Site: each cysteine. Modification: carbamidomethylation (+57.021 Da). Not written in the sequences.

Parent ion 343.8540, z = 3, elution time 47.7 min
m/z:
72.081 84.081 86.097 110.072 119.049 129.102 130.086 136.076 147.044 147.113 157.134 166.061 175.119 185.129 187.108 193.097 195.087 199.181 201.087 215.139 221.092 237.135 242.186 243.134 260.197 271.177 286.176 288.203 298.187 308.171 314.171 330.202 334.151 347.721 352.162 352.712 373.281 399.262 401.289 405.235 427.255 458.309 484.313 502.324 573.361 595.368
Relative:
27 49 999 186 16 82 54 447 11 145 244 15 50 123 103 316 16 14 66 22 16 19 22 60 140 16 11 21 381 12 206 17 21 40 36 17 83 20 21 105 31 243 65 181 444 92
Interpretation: GYDVHGIIR
Reliability: 0.99
Other contenders: -
PTMs: none; Formula: C46H72N14O13; Calculated mass: 1028.5403 Da; Precursor mass error: -0.2 ppm; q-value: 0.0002; Source protein: GDP-mannose 4,6-dehydratase (gmd, D8E0A1); Residues: 28-36; Observed mass: 1028.540 Da; Order not fixed by the main ion series: G1-Y2
Fragment ions: y1 +R at 175.119 | y2 +I at 288.203 | y3 +I at 401.289 | y4 +G at 458.309 | y5 +H at 595.368 | y5 2+ at 298.187 | y6 2+ +V at 347.721 | y7 2+ +D at 405.235 | b2 +GY at 221.092 | y2-NH3 at 271.177 | a2 at 193.097 | internal HG at 195.087 | internal VH at 237.135 | internal HGI at 308.171 | internal DVH at 352.162 | immonium V at 72.081 | immonium L/I at 86.097 | immonium H at 110.072 | immonium Y at 136.076

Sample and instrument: The sample material stems from Segatella baroniae B14. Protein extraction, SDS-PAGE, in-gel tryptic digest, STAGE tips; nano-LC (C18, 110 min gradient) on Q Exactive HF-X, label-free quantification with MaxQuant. The sample: strain: B14; material: cells; medium: M2-B. Digested with trypsin. Fragmentation used: HCD.